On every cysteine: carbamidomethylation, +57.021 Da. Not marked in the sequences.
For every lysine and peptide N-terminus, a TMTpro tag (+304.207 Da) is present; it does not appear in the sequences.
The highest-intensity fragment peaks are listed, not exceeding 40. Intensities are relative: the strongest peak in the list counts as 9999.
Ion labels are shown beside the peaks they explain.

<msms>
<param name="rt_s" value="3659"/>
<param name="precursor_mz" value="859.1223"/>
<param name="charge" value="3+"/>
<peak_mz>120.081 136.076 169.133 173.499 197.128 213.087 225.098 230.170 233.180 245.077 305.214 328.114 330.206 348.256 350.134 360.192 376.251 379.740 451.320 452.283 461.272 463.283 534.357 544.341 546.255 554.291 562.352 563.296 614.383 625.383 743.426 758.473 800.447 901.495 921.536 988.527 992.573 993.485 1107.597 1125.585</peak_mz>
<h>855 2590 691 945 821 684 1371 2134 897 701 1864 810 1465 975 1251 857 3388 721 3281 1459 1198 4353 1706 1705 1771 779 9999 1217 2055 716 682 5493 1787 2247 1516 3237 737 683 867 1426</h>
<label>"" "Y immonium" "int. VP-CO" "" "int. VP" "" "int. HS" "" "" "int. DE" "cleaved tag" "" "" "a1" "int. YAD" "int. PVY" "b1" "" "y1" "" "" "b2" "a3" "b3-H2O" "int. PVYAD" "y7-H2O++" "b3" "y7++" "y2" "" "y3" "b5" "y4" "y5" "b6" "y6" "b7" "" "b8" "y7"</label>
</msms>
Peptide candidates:
1) ASVPVYADETLHSTGEYK	99%
Modifications: only the fixed ones; Theoretical neutral mass: 2574.3463 Da; Precursor mass error: -0.5 ppm; Explained intensity: 83%; Cleavages seen: 14 of 17; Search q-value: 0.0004; Observed mass: 2574.345 Da; Residues whose order the peaks leave open: P4-V5, E9-L11

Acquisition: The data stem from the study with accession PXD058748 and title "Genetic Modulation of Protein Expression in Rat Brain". Material from Rattus norvegicus was analysed. The digesting enzyme was trypsin. The mass spectrometer used was Orbitrap Fusion, with HCD as the fragmentation method.